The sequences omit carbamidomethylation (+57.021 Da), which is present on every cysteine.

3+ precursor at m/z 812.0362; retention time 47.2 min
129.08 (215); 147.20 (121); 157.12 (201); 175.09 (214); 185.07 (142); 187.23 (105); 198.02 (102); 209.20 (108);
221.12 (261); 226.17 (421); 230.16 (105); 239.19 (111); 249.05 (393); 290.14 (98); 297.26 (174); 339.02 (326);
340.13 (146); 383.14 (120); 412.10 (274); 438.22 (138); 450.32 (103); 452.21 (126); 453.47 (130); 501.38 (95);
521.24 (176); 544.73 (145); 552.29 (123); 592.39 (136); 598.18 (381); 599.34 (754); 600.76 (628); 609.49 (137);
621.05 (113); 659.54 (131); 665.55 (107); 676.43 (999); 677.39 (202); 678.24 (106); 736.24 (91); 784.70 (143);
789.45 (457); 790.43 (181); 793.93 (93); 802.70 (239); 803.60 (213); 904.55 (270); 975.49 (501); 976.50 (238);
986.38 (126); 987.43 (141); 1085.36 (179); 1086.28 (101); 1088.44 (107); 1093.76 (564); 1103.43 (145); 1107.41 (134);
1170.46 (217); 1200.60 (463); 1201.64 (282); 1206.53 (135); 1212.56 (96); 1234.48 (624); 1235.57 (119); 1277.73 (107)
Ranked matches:
#1 M[+15.9949]TPADRDDTSQPQADIPEQFR	0.99
Modifications: oxidation on M1
Theoretical neutral mass: 2433.0867 Da
Precursor error: +0.0 ppm
Intensity explained: 53%
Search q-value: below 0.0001
Protein match: Lysine--tRNA ligase (lysS, A0R577)
Species: Mycolicibacterium smegmatis
Measured neutral mass: 2433.087 Da
Peaks accounted for:
m/z 676.43: y5
m/z 600.76: y10++
m/z 1234.48: b11
m/z 1093.76: y19++
m/z 975.49: y8
m/z 1200.60: y10
m/z 789.45: y6
m/z 249.05: b2
m/z 339.02: y5++
m/z 1201.64: y10 M+1
m/z 904.55: y7
m/z 221.12: a2
m/z 976.50: y8 M+1
m/z 175.09: y1
m/z 677.39: y5 M+1
m/z 157.12: y1-H2O
m/z 790.43: y6 M+1
m/z 1103.43: y9
m/z 544.73: b10-H2O++
m/z 552.29: y9++
m/z 1235.57: b11 M+1
m/z 1088.44: b10-H2O
m/z 450.32: y3
m/z 290.14: y4++

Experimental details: The biological material was derived from Mycolicibacterium smegmatis. Cells grown in 7H9 to OD600 0.8, lysed by lysozyme, bead-beating and sonication; proteins run briefly on SDS-PAGE, in-gel trypsin digestion; nanoLC on Orbitrap Fusion, HCD, label-free. The sample: material: whole cells; medium: Middlebrook 7H9; time: mid-exponential phase (OD600 0.8); genotype: wild type. Proteolysis: trypsin. For these measurements the instrument was Orbitrap Fusion. Fragment m/z values are accurate only to about 0.5.